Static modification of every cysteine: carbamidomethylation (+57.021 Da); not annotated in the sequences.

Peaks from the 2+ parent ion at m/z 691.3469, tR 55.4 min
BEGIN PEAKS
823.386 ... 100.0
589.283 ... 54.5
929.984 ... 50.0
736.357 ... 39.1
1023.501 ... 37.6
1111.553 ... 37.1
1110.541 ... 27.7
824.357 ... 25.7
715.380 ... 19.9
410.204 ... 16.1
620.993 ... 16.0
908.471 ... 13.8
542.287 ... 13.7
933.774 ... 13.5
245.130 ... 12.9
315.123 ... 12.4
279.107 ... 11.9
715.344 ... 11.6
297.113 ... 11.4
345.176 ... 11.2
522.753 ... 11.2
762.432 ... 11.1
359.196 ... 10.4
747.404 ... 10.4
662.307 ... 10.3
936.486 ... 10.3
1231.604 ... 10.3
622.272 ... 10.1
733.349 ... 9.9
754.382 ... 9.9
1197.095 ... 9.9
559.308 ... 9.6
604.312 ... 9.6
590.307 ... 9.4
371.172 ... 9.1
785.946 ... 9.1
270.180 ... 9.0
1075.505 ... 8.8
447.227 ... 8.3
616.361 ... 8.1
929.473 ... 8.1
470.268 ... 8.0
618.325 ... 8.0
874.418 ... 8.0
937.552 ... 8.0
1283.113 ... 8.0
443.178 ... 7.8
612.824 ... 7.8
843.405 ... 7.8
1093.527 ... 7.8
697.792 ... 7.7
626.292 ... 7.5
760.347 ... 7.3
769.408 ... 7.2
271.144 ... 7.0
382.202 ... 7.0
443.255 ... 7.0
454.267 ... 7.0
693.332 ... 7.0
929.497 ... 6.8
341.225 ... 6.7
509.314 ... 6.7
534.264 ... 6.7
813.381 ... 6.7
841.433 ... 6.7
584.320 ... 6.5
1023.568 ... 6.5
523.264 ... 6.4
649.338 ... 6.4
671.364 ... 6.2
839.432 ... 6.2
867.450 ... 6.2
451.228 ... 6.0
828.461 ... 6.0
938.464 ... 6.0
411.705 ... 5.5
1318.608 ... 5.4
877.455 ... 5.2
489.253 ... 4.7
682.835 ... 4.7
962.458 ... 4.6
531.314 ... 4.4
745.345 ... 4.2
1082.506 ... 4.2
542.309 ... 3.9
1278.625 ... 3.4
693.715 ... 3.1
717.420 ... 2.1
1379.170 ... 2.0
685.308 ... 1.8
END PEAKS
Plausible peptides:
  SAISSISFPESEK: 0.99
Formula: C60H96N14O23
Calculated mass: 1380.6773 Da
Mass error: +1.4 ppm
Bonds covered: 6 of 12
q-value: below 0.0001
Protein: Uncharacterized membrane protein (SAMN05444388_105252, A0A1M5P6I6)
Location: 9-21
Explained peaks:
345.176: y3-H2O
359.196: b4
443.178: internal-PESE
531.314: a6
559.308: b6
589.283: y5
682.835: precursor-NH3²⁺
736.357: y6
823.386: y7
936.486: y8
1023.501: y9
1093.527: y10-NH3
1110.541: y10
1111.553: y10 M+1

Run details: The origin of the sample is Flavobacterium johnsoniae. Sample details: medium: CYE medium. Protein cleavage by trypsin. The instrument used was timsTOF Pro.